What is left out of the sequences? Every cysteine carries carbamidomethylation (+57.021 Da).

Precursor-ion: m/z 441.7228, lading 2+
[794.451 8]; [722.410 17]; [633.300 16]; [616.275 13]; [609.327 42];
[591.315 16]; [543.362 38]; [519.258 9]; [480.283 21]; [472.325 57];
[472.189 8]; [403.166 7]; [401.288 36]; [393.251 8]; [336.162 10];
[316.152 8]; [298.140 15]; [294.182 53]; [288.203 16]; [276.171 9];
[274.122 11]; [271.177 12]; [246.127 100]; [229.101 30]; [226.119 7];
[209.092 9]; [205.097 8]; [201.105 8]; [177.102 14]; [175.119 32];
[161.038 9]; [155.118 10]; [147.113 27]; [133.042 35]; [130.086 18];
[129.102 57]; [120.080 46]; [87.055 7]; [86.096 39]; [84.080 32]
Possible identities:
#1 CLESVFK (0.99)
Mods: only the fixed ones
Precursor error: -0.7 ppm
Share of listed intensity explained: 62%
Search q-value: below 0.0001
Source protein: Anonymous antigen-1, putative (TGME49_312630, S8ERI9)
Residues the ladder does not order: none
Matched peaks:
147.113	y1
294.182	y2
393.251	y3
480.283	y4
609.327	y5
722.410	y6
274.122	b2
403.166	b3
129.102	y1-H2O
130.086	y1-NH3
276.171	y2-H2O
591.315	y5-H2O
472.189	b4-H2O
133.042	a1
246.127	a2
298.140	int. ESV-H2O
316.152	int. ESV
84.080	immonium K-NH3
86.096	immonium L/I
120.080	immonium F
Probably mixed in: DKGFANM(+15.99)AALIR (3+), giving y1 175.119, y2 288.203, y3 401.288, y4 472.325, b5 519.258, y5 543.362, b6 633.300

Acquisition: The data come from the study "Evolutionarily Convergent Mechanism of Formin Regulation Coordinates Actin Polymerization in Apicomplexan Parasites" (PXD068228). The sample comes from Toxoplasma gondii ME49. The sample: strain: ME49; extract: in-gel tryptic digest. The proteins had been digested by trypsin. Instrument | Orbitrap Eclipse.